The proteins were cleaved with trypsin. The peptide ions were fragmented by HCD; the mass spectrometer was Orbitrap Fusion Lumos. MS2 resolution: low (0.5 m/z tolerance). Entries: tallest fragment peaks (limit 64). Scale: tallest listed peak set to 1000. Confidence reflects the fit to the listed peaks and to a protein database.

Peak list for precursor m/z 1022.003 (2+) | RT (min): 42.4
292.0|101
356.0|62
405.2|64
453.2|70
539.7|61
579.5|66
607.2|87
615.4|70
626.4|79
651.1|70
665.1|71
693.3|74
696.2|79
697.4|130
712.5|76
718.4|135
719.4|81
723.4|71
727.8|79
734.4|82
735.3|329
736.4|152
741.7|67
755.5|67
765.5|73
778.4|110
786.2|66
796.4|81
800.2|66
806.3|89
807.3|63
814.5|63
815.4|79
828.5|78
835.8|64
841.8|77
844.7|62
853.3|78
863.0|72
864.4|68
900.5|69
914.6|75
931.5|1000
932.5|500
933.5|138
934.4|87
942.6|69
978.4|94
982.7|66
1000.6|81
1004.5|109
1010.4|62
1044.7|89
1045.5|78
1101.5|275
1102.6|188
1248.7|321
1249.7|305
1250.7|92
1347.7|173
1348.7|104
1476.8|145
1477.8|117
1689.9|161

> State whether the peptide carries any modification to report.
No, there is none to report.

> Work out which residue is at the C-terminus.
R (arginine).

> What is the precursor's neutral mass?
2041.991 Da, obtained as 2 × (m/z − 1.00728).

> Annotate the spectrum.
y3 +YDR (453.2), y6 +PNA (735.3), y8 +PV (931.5), y9 +I (1044.7), y10 +G (1101.5), y11 +F (1248.7), y12 +V (1347.7), y13 +E (1476.8), b3 +GYA (292.0), b8 (942.6), y6-17 (718.4), b7-17 (778.4), y6-17 iso1 (719.4), y6 iso1 (736.4), y8 iso1 (932.5), y10 iso1 (1102.6), y11 iso1 (1249.7), y12 iso1 (1348.7), y13 iso1 (1477.8)

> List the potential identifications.
GYAFQEVFGIPVPNAYDR
Probability correct: 99%
Competing matches: none found

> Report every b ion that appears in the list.
b3 and b8.